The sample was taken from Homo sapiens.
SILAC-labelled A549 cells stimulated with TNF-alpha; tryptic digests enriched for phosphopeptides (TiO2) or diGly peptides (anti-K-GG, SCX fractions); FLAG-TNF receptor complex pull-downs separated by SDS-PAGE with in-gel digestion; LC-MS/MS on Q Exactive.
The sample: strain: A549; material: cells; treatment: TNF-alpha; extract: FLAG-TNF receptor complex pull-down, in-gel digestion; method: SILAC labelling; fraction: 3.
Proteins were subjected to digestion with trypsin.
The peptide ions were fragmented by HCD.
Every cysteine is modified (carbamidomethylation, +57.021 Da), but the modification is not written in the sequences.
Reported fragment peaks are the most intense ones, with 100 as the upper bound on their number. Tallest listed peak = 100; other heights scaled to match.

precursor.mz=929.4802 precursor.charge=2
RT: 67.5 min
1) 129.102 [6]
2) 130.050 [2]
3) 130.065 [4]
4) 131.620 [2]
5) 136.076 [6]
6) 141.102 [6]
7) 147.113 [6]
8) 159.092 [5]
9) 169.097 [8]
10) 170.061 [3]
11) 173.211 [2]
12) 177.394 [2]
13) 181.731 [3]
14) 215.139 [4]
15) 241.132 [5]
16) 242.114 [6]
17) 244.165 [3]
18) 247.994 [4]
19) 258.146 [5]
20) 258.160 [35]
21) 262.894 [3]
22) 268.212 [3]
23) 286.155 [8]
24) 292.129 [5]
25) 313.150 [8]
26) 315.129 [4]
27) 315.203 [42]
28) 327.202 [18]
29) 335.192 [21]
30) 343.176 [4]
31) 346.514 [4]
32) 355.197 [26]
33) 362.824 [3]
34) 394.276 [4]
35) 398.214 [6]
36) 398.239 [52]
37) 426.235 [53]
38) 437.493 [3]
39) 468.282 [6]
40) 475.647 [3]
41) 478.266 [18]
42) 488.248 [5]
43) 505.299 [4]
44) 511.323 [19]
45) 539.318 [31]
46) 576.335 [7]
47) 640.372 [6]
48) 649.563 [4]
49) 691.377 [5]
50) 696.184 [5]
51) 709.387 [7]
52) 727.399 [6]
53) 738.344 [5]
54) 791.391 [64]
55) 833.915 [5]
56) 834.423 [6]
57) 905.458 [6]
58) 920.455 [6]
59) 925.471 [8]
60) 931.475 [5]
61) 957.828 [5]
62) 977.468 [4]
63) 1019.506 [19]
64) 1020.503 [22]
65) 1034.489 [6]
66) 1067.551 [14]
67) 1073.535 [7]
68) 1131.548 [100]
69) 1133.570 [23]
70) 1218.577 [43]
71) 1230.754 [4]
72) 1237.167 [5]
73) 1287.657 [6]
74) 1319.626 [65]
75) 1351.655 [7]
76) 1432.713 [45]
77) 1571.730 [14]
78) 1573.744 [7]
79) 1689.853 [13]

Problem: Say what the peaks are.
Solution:
- 147.113: y1
- 315.203: y3
- 478.266: y4
- 791.391: y7
- 977.468: y8
- 1034.489: y9
- 1131.548: y10
- 1218.577: y11
- 1319.626: y12
- 1432.713: y13
- 1689.853: y16
- 169.097: b2
- 313.150: b4
- 426.235: b5
- 539.318: b6
- 640.372: b7
- 727.399: b8
- 1067.551: b11
- 129.102: y1-H2O
- 709.387: b8-H2O
- 141.102: a2
- 398.239: a5
- 511.323: a6
- 215.139: internal IT
- 242.114: internal PSG
- 258.146: internal SGI
- 355.197: internal PSGI
- 468.282: internal PSGII
- 136.076: Imm-Y
- 159.092: Imm-W

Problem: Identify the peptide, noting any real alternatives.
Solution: {"APSGIITSPGWPSEYPAK": "good, 90%"}

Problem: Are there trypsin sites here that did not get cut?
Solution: It has none.